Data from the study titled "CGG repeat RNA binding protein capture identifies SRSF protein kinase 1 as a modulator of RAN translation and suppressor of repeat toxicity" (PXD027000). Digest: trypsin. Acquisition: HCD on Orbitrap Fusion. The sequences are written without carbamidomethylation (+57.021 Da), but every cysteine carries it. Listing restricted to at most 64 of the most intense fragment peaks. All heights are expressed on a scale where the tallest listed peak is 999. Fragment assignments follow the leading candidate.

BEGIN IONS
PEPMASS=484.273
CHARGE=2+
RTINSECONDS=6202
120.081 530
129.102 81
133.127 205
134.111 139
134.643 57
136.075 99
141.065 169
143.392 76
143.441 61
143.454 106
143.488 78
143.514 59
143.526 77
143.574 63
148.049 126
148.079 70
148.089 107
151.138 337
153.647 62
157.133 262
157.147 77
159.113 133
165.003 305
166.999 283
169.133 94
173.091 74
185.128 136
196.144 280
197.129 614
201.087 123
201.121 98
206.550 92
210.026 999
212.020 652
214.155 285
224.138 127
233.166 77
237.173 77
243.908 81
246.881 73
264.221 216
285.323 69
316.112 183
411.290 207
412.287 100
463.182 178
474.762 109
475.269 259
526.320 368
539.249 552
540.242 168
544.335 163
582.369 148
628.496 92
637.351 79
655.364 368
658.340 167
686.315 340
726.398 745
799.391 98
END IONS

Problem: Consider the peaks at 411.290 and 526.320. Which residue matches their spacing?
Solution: The residue mass of aspartate (D) is 115.027, which matches the gap of 115.030.

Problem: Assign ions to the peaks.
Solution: 151.138 y1, 264.221 y2, 411.290 y3, 526.320 y4, 655.364 y5, 726.398 y6, 133.127 y1-H2O, 134.111 y1-NH3, 637.351 y5-H2O, 224.138 b2-H2O, 539.249 b5-H2O, 686.315 b6-H2O, 799.391 b7-H2O, 214.155 a2, 475.269 precursor-H2O^2+, 316.112 int. AED, 463.182 int. AEDF, 120.081 imm. F

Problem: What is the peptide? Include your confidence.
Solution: QLAEDFLK(+4) (near certain, 99%)

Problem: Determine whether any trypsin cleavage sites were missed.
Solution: Zero missed sites.